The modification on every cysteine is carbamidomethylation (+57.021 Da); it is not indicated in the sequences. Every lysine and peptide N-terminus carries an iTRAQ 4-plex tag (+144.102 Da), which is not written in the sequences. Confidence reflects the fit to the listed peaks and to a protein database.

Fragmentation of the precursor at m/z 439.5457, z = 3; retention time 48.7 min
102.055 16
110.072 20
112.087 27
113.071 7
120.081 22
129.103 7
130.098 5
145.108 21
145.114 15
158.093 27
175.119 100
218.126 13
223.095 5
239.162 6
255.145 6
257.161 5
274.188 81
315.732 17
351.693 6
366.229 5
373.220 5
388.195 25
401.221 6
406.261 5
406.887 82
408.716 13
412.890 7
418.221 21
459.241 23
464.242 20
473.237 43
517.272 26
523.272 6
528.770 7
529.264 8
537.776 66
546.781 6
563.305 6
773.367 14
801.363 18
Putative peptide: FGS(ph)QRNEVR [high]
Mods: phosphorylation on S3
Elemental formula: C49[13C]3H86N18[15N]O19P
Backbone bonds with an ion: 4 of 8
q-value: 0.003
Neutral mass: 1315.615 Da
Order not fixed by the main ion series: F1-S3, Q4-R5, N6-E7
Peak labels:
102.055	Imm-E
112.087	Imm-R-NH3
120.081	Imm-F
145.108	cleaved tag
158.093	y1-NH3
175.119	y1
257.161	y2-NH3
274.188	y2
351.693	b5-H3PO4++
401.221	y6++
406.887	prec-H3PO4+++
408.716	b6-H3PO4++
418.221	b3-H3PO4
464.242	y8-H3PO4++
473.237	b7-H3PO4++
517.272	y4

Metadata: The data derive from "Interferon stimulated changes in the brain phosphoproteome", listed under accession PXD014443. The sample was obtained from Mus musculus. Recorded for this sample: material: primary astrocytes; extract: singly phosphorylated peptides; fraction: 2. Peptides were produced with trypsin as the protease. Mass spectrometer: Q Exactive.